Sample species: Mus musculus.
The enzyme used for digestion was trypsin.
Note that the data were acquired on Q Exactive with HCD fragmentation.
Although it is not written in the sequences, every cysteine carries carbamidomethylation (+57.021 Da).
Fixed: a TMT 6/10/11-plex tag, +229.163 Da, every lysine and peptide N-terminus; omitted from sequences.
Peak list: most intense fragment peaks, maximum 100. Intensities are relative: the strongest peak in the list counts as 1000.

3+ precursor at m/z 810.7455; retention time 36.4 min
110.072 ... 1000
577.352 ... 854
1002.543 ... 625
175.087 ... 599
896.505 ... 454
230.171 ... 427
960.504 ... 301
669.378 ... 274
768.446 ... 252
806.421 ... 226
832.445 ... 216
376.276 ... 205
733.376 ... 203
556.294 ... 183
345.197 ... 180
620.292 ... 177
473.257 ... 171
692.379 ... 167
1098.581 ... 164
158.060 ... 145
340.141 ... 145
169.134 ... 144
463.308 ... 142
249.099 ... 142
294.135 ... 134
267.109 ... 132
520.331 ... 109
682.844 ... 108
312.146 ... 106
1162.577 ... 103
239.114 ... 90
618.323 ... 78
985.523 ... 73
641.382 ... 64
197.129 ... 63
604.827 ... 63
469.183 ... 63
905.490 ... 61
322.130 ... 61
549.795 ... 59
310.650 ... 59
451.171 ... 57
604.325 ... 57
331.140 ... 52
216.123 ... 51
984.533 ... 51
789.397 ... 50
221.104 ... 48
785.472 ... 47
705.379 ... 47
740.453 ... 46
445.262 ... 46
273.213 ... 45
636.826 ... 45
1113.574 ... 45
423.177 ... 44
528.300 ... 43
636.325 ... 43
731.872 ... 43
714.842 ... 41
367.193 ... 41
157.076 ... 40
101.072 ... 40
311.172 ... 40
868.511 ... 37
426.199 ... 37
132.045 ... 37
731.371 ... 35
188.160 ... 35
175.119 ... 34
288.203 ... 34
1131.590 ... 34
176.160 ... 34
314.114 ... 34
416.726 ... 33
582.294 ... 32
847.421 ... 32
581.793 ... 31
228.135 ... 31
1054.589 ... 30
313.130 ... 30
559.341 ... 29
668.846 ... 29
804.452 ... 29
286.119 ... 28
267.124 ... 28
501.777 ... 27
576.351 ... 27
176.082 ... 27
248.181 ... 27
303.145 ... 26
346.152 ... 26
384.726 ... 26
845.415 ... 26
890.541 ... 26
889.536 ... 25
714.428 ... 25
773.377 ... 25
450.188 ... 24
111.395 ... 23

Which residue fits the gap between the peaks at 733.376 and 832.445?
Gap of 99.069 observed, consistent with residue mass 99.068 for valine (V).

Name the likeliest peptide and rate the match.
  DQM(ox)LVQW(ox)HEPVNDGGSK, probability 0.90

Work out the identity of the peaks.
{"101.072": "imm. Q", "110.072": "imm. H", "169.134": "internal PV-CO", "197.129": "internal PV", "228.135": "internal VQ", "230.171": "whole tag", "239.114": "internal HE-CO", "249.099": "internal HE-H2O", "267.109": "internal HE", "303.145": "internal QW(ox)-CO", "311.172": "internal PVN", "312.146": "internal W(ox)H-CO", "331.140": "internal QW(ox)", "340.141": "internal W(ox)H", "345.197": "b1", "376.276": "y1", "426.199": "internal PVND", "445.262": "a2", "451.171": "internal W(ox)HE-H2O", "463.308": "y2", "469.183": "internal W(ox)HE", "473.257": "b2", "501.777": "y8++", "520.331": "y3", "556.294": "b3-CH4SO", "559.341": "y4-H2O", "577.352": "y4", "620.292": "b3", "669.378": "b4-CH4SO", "692.379": "y5", "705.379": "a4", "714.842": "b9++", "733.376": "b4", "768.446": "b5-CH4SO", "789.397": "y6-NH3", "804.452": "a5", "806.421": "y6", "832.445": "b5", "896.505": "b6-CH4SO", "905.490": "y7", "960.504": "b6", "984.533": "y8-H2O", "985.523": "y8-NH3", "1002.543": "y8", "1098.581": "b7-CH4SO", "1113.574": "y9-H2O", "1131.590": "y9", "1162.577": "b7"}

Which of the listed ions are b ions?
b1, b2, b3, b4, b5, b6, b7 and b9.

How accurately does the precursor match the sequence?
Calculated m/z: 810.7423; error: +3.9 ppm.

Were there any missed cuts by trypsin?
Missed cleavages: none.

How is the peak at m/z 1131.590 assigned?
The ion y9 gives the peak at m/z 1131.590; it corresponds to the last 9 residues (EPVNDGGSK), charge 1+.